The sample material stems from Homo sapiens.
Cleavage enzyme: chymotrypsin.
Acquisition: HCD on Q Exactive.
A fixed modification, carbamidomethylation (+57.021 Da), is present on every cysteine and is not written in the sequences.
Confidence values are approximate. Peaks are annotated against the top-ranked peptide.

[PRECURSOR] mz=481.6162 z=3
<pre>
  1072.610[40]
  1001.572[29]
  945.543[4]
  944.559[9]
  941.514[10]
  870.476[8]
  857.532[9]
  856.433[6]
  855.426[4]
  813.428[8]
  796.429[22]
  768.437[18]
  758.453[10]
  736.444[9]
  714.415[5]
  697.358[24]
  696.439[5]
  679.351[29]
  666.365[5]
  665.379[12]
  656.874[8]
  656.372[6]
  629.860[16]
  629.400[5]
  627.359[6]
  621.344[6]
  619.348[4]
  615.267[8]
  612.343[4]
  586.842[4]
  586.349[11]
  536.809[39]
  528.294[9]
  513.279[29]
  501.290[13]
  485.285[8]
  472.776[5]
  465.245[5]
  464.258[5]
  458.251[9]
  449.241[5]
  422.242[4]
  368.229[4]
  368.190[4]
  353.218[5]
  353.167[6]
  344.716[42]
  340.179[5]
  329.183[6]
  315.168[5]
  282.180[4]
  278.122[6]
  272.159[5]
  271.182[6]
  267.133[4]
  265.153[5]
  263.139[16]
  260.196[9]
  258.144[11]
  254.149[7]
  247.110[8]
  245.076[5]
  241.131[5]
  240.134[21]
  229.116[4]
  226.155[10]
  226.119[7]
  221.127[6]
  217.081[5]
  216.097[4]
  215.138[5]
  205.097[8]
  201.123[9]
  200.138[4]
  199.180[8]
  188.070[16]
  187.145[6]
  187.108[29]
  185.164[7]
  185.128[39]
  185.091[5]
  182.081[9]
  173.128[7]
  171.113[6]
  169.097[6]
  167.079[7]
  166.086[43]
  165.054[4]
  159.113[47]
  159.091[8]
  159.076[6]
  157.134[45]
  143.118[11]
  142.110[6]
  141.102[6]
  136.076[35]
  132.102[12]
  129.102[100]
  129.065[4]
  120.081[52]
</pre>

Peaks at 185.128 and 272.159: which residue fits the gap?
The residue mass of serine (S) is 87.032, which matches the gap of 87.031.

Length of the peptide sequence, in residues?
Number of residues: 14.

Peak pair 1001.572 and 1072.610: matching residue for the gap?
Delta = 71.038; match: alanine (A) (residue mass 71.037).

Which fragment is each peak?
* 132.102 = y1
* 157.134 = a2
* 185.128 = b2
* 216.097 = int. AGS
* 240.134 = int. ASV-H2O
* 254.149 = b3-H2O
* 258.144 = int. ASV
* 260.196 = y2
* 272.159 = b3
* 315.168 = int. SVAG
* 329.183 = int. ASVA
* 353.218 = b4-H2O
* 472.776 = y8^2+
* 501.290 = y9^2+
* 528.294 = y10-NH3^2+
* 536.809 = y10^2+
* 586.349 = y11^2+
* 621.344 = y12-NH3^2+
* 629.860 = y12^2+
* 656.372 = b13^2+
* 656.874 = b13^2+ isotope
* 665.379 = y13^2+
* 758.453 = y6
* 796.429 = b9-H2O
* 944.559 = y8
* 1001.572 = y9
* 1072.610 = y10

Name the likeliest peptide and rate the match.
IASVAGSVERVNKL (near certain, 99%)

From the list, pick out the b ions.
b2, b3 and b13.

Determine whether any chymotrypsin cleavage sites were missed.
Zero missed sites.

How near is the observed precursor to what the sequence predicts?
Calculation gives m/z 481.6157, hence an error of +1.0 ppm.